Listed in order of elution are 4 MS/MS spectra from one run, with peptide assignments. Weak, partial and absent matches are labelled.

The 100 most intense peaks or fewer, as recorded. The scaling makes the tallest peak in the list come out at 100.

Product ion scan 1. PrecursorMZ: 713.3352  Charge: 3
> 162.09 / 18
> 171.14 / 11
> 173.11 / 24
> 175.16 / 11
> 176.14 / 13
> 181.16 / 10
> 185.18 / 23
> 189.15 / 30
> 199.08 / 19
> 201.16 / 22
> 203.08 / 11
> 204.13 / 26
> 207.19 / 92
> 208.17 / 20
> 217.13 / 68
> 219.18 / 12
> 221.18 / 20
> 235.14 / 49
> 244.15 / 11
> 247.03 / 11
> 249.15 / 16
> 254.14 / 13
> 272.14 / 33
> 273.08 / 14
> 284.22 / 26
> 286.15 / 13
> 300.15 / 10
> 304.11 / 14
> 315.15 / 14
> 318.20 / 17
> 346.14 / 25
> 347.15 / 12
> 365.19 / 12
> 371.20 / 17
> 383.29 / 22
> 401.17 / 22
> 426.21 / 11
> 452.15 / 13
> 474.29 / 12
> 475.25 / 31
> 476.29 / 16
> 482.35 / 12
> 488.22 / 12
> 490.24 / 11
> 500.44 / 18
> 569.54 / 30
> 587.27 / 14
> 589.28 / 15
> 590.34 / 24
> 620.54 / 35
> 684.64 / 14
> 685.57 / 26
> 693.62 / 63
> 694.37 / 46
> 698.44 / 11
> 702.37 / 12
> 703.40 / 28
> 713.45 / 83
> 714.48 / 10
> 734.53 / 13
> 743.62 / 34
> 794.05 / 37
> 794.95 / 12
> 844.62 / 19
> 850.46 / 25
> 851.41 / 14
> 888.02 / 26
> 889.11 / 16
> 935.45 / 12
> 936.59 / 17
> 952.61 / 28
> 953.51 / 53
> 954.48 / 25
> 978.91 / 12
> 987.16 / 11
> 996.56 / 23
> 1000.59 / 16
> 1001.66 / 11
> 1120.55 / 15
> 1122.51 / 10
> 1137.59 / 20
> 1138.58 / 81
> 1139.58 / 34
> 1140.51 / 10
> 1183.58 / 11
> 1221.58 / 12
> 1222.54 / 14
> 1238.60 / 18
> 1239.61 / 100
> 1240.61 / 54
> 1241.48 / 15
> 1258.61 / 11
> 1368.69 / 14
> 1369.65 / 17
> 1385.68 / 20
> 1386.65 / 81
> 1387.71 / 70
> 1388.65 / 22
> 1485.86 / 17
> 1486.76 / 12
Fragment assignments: 204.13 y2 +GK, 475.25 y4 +RN[+0.9840], 590.34 y5 +D, 703.40 y6 +I, 850.46 y7 +F, 953.51 y8 +C, 1138.58 y10 +GQ, 569.54 y10++, 1239.61 y11 +T, 620.54 y11++, 1386.65 y12 +F, 693.62 y12++, 1485.86 y13 +V, 743.62 y13++, 794.05 y14++ +T, 844.62 y15++ +T, 888.02 y16++ +S, 952.61 y17++ +E, 235.14 b2 +FS, 1000.59 b9, 935.45 y8-H2O, 1222.54 y11-NH3, 1369.65 y12-NH3, 217.13 b2-H2O, 346.14 b3-H2O, 207.19 a2, 851.41 y7 iso1, 954.48 y8 iso1, 1001.66 b9 iso1, 1139.58 y10 iso1, 1240.61 y11 iso1, 1387.71 y12 iso1, 1486.76 y13 iso1
Call: FSESTTVFTGQCFIDRN[+0.9840]GK
Confidence: favoured

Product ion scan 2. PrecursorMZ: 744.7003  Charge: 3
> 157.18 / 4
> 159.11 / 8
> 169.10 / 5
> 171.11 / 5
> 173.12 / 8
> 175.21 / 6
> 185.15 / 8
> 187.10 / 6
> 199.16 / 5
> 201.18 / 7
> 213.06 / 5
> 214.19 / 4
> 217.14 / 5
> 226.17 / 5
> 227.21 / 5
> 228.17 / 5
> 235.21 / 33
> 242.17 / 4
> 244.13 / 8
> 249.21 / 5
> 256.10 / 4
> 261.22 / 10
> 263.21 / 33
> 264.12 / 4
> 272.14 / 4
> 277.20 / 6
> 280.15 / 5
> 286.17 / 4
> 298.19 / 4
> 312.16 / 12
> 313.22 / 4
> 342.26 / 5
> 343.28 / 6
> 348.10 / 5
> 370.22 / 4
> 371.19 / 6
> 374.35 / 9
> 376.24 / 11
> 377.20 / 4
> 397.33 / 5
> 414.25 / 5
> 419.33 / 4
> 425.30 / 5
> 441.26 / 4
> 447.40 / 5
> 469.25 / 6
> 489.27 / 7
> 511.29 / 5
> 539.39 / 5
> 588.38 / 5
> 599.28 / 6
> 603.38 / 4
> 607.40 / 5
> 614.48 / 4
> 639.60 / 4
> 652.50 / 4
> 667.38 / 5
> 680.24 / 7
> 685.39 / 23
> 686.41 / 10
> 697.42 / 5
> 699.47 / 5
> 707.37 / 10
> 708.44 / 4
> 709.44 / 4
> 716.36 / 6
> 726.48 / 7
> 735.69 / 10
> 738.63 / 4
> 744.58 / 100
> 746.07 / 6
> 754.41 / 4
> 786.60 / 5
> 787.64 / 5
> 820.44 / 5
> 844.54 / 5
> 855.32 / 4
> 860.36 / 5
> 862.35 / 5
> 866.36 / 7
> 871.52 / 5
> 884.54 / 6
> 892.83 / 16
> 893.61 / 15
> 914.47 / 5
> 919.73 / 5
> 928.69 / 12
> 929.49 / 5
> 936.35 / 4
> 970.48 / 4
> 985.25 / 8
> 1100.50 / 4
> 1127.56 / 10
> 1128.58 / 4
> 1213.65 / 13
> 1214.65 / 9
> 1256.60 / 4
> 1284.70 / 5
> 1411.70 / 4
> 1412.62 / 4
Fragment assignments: none
Call: no confident match

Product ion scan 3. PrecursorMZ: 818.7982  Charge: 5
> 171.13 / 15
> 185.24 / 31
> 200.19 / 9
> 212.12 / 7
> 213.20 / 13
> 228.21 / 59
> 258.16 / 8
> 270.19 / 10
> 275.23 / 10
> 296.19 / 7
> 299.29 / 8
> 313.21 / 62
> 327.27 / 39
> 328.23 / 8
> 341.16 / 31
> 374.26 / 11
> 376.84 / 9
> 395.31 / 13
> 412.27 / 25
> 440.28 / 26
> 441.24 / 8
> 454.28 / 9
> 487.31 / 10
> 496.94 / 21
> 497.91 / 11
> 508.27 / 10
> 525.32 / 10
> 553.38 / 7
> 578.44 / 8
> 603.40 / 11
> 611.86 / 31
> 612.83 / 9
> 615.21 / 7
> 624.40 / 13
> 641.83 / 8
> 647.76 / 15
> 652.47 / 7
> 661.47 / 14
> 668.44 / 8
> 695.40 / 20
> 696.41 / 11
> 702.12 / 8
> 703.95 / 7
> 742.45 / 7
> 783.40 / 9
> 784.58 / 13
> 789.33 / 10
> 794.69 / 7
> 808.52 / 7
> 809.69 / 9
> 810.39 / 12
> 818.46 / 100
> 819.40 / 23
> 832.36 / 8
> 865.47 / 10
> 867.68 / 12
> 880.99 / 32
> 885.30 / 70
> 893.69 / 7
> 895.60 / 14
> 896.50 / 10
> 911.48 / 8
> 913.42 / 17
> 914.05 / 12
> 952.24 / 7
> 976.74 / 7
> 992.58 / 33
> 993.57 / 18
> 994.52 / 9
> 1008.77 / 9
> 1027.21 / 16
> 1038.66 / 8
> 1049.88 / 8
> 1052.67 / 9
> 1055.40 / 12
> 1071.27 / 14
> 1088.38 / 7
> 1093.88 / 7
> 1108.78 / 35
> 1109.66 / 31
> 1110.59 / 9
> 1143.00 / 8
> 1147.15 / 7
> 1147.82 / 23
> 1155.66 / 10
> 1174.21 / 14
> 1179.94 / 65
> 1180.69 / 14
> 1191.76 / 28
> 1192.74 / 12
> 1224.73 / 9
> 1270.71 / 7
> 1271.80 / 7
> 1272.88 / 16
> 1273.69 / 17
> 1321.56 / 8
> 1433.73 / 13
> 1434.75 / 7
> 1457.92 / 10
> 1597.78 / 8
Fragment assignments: 275.23 y2 +QK, 374.26 y3 +V, 487.31 y4 +L, 624.40 y5 +H, 695.40 y6 +A, 808.52 y7 +I, 895.60 y8 +S, 992.58 y9 +P, 496.94 y9++, 1155.66 y10 +Y, 578.44 y10++, 1270.71 y11 +D, 1433.73 y12 +Y, 867.68 y14++ +HY, 1108.78 y18++, 1179.94 y30+++, 171.13 b2 +LG, 228.21 b3 +G, 341.16 b4 +I, 440.28 b5 +V, 553.38 b6 +L, 1597.78 b28++, 258.16 y2-NH3, 200.19 a3, 412.27 a5, 441.24 b5 iso1, 696.41 y6 iso1, 896.50 y8 iso1, 993.57 y9 iso1, 1434.75 y12 iso1
Call: LGGIVLPNDGQCHLENNVYTMSHYYDYPSIAHLVQK with an M+1 precursor
Confidence: uncertain
Other possibilities: LGGIVLPNDGQCHLEN[+0.9840]NVYTMSHYYDYPSIAHLVQK (outside chance); LGGIVLPNDGQCHLENN[+0.9840]VYTMSHYYDYPSIAHLVQK (outside chance); LGGIVLPN[+0.9840]DGQCHLENNVYTMSHYYDYPSIAHLVQK (outside chance)

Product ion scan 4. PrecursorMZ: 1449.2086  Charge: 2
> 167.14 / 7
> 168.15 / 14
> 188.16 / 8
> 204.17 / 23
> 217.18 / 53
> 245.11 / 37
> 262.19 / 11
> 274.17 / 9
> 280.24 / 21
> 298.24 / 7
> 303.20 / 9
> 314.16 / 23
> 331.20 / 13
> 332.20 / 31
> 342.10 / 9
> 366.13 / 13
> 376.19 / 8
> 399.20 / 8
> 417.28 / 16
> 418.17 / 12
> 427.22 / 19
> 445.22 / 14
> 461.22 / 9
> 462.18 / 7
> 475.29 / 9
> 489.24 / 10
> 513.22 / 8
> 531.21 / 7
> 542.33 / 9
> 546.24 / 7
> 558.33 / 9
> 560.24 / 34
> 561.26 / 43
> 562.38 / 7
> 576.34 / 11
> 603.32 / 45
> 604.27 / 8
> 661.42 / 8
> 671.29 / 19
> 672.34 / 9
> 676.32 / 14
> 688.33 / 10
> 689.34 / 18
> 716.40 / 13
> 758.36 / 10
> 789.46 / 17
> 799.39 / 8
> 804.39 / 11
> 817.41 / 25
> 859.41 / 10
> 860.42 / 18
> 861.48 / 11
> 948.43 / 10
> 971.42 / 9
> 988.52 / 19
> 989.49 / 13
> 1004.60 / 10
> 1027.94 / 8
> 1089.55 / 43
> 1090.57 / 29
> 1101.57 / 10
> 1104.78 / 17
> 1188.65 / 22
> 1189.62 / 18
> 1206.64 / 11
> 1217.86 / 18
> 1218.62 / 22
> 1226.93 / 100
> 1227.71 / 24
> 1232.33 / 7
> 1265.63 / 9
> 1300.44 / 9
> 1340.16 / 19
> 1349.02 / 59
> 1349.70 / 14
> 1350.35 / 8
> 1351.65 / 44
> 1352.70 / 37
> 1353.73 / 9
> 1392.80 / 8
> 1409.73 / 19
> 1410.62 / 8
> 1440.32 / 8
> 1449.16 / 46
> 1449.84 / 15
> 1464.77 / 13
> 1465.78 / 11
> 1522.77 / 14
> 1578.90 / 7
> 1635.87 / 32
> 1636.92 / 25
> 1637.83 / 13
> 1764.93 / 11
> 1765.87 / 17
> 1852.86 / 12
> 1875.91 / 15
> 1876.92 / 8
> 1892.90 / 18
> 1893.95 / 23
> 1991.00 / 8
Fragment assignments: 561.26 y4, 676.32 y5 +D, 789.46 y6 +L, 860.42 y7 +A, 988.52 y8 +Q, 1089.55 y9 +T, 1188.65 y10 +V, 1351.65 y11 +Y, 1464.77 y12 +I, 1578.90 y13 +N, 1635.87 y14 +G, 1764.93 y15 +E, 1893.95 y16 +Q[+0.9840], 1226.93 y21++, 1349.02 y23++ +PF, 1392.80 y24++ +S, 298.24 b3 +LSP, 445.22 b4 +F, 542.33 b5 +P, 689.34 b6 +F, 1004.60 b9 +SID, 971.42 y8-NH3, 1875.91 y16-H2O, 1991.00 y17-H2O, 280.24 b3-H2O, 427.22 b4-H2O, 671.29 b6-H2O, 758.36 b7-H2O, 1892.90 b17-NH3, 417.28 a4, 661.42 a6, 1440.32 parent-H2O++, 562.38 y4 iso1, 672.34 b6-H2O iso1, 989.49 y8 iso1, 1090.57 y9 iso1, 1189.62 y10 iso1, 1352.70 y11 iso1, 1465.78 y12 iso1, 1636.92 y14 iso1
Call: LSPFPFSIDQ[+0.9840]EGNIYVTQALDREEK
Confidence: uncertain
Other possibilities: LSPFPFSIDQEGN[+0.9840]IYVTQALDREEK (outside chance); LSPFPFSIDQEGNIYVTQ[+0.9840]ALDREEK (outside chance)
Localization is not certain.
Species: Mus musculus

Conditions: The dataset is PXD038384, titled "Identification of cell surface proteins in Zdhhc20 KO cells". Biological source: Mus musculus. Conditions of this sample: material: pancreatic cancer cells; genotype: wild type (parental); extract: cell surface biotinylation enrichment. The proteins had been digested by trypsin. Which instrument and fragmentation? Orbitrap Fusion Lumos and HCD. Fragment m/z values are accurate only to about 0.5.